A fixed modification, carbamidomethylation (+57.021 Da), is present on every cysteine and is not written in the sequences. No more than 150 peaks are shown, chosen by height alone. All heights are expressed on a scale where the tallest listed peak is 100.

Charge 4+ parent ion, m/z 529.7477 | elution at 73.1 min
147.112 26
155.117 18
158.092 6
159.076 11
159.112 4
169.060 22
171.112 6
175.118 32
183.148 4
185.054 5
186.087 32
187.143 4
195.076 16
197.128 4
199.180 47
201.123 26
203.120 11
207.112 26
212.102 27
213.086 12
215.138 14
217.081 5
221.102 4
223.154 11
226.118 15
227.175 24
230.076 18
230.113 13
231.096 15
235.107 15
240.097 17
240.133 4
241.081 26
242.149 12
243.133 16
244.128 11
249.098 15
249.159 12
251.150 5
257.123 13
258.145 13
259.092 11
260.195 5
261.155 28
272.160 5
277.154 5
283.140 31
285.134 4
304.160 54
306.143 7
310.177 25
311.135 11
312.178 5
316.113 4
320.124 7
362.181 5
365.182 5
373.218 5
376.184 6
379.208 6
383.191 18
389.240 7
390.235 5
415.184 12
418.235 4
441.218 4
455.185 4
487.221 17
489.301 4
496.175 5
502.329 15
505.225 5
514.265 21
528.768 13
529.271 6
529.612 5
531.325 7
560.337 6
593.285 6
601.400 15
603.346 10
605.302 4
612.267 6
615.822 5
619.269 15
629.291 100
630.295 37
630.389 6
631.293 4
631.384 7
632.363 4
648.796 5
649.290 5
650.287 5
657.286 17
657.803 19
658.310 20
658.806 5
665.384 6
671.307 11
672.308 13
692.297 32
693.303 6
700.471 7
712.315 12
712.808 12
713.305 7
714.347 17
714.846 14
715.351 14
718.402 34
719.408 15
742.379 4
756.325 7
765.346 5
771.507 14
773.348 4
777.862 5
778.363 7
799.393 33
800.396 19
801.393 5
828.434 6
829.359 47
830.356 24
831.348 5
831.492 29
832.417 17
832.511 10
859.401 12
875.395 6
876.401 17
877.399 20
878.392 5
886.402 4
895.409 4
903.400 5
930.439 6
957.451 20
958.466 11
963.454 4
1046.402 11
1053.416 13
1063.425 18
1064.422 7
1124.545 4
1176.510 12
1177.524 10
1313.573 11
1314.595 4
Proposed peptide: ANAAAYLQHICFHNEDNK
Reliability: very high
Modifications: only the fixed ones | Molecular formula: C91H134N28O29S | Monoisotopic mass: 2114.9592 Da | Mass error: +1.2 ppm | Explained intensity: 21% | Backbone bonds with an ion: 14 of 17 | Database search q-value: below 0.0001 | Neutral mass: 2114.962 Da | Order not fixed by the main ion series: A1-N2, L7-Q8
Interpreted peaks:
- 147.112: y1
- 261.155: y2
- 376.184: y3
- 505.225: y4
- 619.269: y5
- 756.325: y6
- 903.400: y7
- 1063.425: y8
- 1176.510: y9
- 1313.573: y10
- 657.286: y10^2
- 777.862: y12^2
- 859.401: y13^2
- 930.439: y15^2
- 186.087: b2
- 257.123: b3
- 244.128: y2-NH3
- 487.221: y4-H2O
- 1046.402: y8-NH3
- 712.315: y11-H2O^2
- 712.808: y11-NH3^2
- 886.402: y14-NH3^2
- 169.060: b2-NH3
- 240.097: b3-NH3
- 311.135: b4-NH3
- 658.310: b7-NH3
- 672.308: b12-NH3^2
- 158.092: a2
- 306.143: internal-AAY
- 379.208: internal-LQH
- 496.175: internal-HNED
- 713.305: y11-NH3^2 iso1
- 778.363: y12^2 iso1
- 1064.422: y8 iso1

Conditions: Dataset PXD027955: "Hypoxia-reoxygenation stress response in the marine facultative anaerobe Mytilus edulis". This one is from Mytilus edulis. Sample details: material: digestive gland mitochondria; extract: phosphoprotein enrichment; treatment: hypoxia-reoxygenation (10 min anoxia, 15 min reoxygenation). Digestion was done with trypsin. The spectra were recorded on Q Exactive.